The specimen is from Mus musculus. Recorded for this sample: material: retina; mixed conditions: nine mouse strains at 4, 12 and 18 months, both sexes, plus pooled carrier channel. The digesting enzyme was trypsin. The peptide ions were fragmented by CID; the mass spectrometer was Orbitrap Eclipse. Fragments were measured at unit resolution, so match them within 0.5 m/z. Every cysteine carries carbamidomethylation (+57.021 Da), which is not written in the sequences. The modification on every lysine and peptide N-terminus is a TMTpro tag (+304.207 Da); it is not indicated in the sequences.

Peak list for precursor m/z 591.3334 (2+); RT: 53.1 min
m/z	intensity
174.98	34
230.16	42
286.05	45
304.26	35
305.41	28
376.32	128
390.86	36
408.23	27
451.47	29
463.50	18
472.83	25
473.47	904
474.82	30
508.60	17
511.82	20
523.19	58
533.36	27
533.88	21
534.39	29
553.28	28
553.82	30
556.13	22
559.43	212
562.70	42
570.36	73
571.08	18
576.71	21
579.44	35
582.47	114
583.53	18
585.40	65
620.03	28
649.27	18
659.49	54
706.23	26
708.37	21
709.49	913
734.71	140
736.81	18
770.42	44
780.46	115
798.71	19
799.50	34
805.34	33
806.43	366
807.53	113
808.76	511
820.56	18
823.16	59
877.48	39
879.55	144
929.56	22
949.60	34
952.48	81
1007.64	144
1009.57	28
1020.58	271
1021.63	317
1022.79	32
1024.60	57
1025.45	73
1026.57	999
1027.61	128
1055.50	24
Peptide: AFADAVQR (very strong)
Calculated monoisotopic mass: 1180.6525 Da | Mass error: -0.2 ppm | Share of listed intensity explained: 43% | Backbone bonds with an ion: 6 of 7 | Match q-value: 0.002 | Protein match: Far upstream element-binding protein 2 (Khsrp, Q3U0V1) | Location: 74-81 | Organism: Mus musculus | Observed mass: 1180.652 Da
Peaks accounted for:
174.98	34	?
230.16	42	?
286.05	45	?
304.26	35	?
305.41	28	?
376.32	128	b(1)
390.86	36	?
408.23	27	?
451.47	29	?
463.50	18	?
472.83	25	?
473.47	904	y(4)
474.82	30	?
508.60	17	?
511.82	20	?
523.19	58	?
533.36	27	?
533.88	21	?
534.39	29	?
553.28	28	?
553.82	30	?
556.13	22	?
559.43	212	?
562.70	42	?
570.36	73	y(5)-H2O
571.08	18	?
576.71	21	?
579.44	35	?
582.47	114	p-H2O++
583.53	18	?
585.40	65	?
620.03	28	?
649.27	18	?
659.49	54	y(6)
706.23	26	?
708.37	21	?
709.49	913	b(4)
734.71	140	?
736.81	18	?
770.42	44	?
780.46	115	b(5)
798.71	19	?
799.50	34	?
805.34	33	?
806.43	366	y(7)
807.53	113	y(7) 13C
808.76	511	?
820.56	18	?
823.16	59	?
877.48	39	?
879.55	144	b(6)
929.56	22	?
949.60	34	?
952.48	81	?
1007.64	144	b(7)
1009.57	28	?
1020.58	271	?
1021.63	317	?
1022.79	32	?
1024.60	57	?
1025.45	73	?
1026.57	999	?
1027.61	128	?
1055.50	24	?